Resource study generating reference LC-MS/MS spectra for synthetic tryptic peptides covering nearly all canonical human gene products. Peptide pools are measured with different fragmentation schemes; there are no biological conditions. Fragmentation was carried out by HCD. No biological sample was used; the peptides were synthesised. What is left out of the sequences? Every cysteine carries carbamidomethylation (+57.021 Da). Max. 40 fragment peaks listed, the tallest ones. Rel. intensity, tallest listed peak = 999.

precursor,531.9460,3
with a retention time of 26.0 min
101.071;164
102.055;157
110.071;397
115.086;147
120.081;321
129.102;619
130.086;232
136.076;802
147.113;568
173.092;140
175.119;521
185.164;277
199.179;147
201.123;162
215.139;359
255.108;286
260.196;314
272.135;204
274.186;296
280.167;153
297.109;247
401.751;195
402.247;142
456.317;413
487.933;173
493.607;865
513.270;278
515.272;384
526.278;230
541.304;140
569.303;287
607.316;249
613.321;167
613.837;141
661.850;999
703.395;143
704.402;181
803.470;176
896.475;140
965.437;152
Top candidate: DRPSLPQERPGWR
Estimated confidence: 90%
Modifications: none
Monoisotopic mass: 1592.8172 Da
Mass error: -0.6 ppm
Bonds covered: 6 of 12
Neutral mass: 1592.816 Da
Ion assignments:
  101.07 imm Q
  102.06 imm E
  175.12 y1
  255.11 b2-NH3
  272.14 b2
  493.61 y12^3
  513.27 y8^2
  515.27 y4
  526.28 parent-NH3^3
  569.30 b5
  613.32 y10^2
  661.85 y11^2